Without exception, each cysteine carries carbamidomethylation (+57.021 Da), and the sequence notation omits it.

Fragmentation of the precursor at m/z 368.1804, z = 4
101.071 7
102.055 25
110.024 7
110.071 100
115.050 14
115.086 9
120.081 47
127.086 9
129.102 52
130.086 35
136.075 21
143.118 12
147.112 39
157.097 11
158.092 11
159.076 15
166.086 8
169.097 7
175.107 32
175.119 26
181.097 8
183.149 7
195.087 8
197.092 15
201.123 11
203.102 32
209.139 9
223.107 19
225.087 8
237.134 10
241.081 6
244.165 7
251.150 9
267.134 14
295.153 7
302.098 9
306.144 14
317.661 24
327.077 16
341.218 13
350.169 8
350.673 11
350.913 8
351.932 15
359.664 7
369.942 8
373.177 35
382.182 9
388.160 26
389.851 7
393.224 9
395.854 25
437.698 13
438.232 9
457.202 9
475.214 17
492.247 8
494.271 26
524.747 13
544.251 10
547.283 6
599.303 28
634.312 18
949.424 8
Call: NGLHVGEESDREK
Chance of being right: 0.99
Modified residues: none | Calculated mass: 1468.6906 Da | Mass error: +1.3 ppm | Backbone bonds with an ion: 7 of 12 | Order taken from the database: N1-L3, G6-E7, D10-E12
Labelled peaks:
101.071 7 ?
102.055 25 Imm-E
110.024 7 ?
110.071 100 Imm-H
115.050 14 ?
115.086 9 ?
120.081 47 ?
127.086 9 ?
129.102 52 y_1-H2O
130.086 35 y_1-NH3
136.075 21 ?
143.118 12 ?
147.112 39 y_1
157.097 11 ?
158.092 11 ?
159.076 15 ?
166.086 8 ?
169.097 7 ?
175.107 32 ?
175.119 26 ?
181.097 8 ?
183.149 7 ?
195.087 8 ?
197.092 15 ?
201.123 11 ?
203.102 32 ?
209.139 9 ?
223.107 19 ?
225.087 8 ?
237.134 10 ?
241.081 6 ?
244.165 7 ?
251.150 9 ?
267.134 14 ?
295.153 7 ?
302.098 9 ?
306.144 14 ?
317.661 24 y_5++
327.077 16 ?
341.218 13 ?
350.169 8 y_9+++
350.673 11 ?
350.913 8 ?
351.932 15 ?
359.664 7 ?
369.942 8 ?
373.177 35 y_6-H2O++
382.182 9 y_6++
388.160 26 ?
389.851 7 ?
393.224 9 ?
395.854 25 y_10+++
437.698 13 y_7-H2O++
438.232 9 ?
457.202 9 ?
475.214 17 y_8++
492.247 8 ?
494.271 26 ?
524.747 13 y_9++
544.251 10 ?
547.283 6 y_4
599.303 28 ?
634.312 18 y_5
949.424 8 y_8

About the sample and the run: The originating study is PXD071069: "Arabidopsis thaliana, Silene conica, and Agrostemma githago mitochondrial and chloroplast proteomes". The protease used was trypsin. Spectra were acquired by HCD fragmentation; the instrument was Q Exactive HF.